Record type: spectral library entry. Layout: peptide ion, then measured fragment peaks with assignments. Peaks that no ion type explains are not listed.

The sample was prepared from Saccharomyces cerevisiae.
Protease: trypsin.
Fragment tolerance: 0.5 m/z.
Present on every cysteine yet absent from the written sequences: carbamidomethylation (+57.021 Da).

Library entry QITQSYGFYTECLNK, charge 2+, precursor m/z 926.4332
214.20 42 a2
242.15 38 b2
343.23 40 b3
454.27 87 b4-NH3
471.30 34 b4
534.31 95 y4
541.30 72 b5-NH3
558.32 92 b5
721.38 57 b6
761.38 48 b7-NH3
908.46 39 b8-NH3
917.46 100 precursor-H2O 2+
1074.53 39 y8
1131.55 51 y9
1132.55 46 y9 isotope
ID confidence: very high, 99%

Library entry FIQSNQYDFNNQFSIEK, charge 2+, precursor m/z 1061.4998
233.21 20 a2
276.21 19 y2
389.26 100 y3 or b3
458.28 28 b4-H2O or y4-H2O
476.28 54 y4 or b4
572.32 47 b5-H2O
590.33 56 b5
623.38 50 y5
701.36 31 b6-NH3
718.39 70 b6
719.31 20 b6 isotope
865.47 23 y7
931.46 76 y15 2+
979.45 17 y8 or b8-NH3
996.49 21 b8
ID confidence: very high, 99%

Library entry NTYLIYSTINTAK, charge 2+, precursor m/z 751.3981
216.14 5 b2
361.19 28 b3-H2O
379.20 37 b3
380.20 13 b3 isotope
433.28 12 y4
449.28 7 y8 2+
475.26 14 b4-NH3
492.28 63 b4
493.28 9 b4 isotope
546.36 8 y5
577.37 9 a5
587.36 5 b5-H2O
605.37 23 b5
606.37 11 b5 isotope
647.41 20 y6
734.44 49 y7
735.44 21 y7 isotope
897.50 100 y8
898.51 30 y8 isotope
1010.59 39 y9
1011.59 17 y9 isotope
ID confidence: very high, 99%

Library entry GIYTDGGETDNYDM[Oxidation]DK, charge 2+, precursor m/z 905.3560
334.22 48 b3
409.21 27 y3
417.24 22 b4-H2O
435.27 47 b4
524.23 57 y4
646.37 24 b7-H2O
664.33 21 b7
687.30 41 y5
738.82 29 y13 2+
811.34 77 y14-H2O 2+
820.34 100 y14 2+
896.39 62 precursor-H2O 2+
916.38 24 y7
1017.42 22 y8
ID confidence: very high, 99%

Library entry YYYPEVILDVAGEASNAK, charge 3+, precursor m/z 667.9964
327.18 13 b2
332.24 6 y3
419.27 7 y4
490.30 27 y5
491.30 8 y5 isotope
619.34 33 y6
620.34 10 y6 isotope
676.36 100 y7
716.33 16 b5
747.40 70 y8
748.39 9 y8 isotope
756.94 11 y15 2+ or b13 2+
815.40 22 b6
900.49 9 a7
928.48 8 b7 or b17 2+
961.48 19 y10
1156.60 10 b9
ID confidence: very high, 99%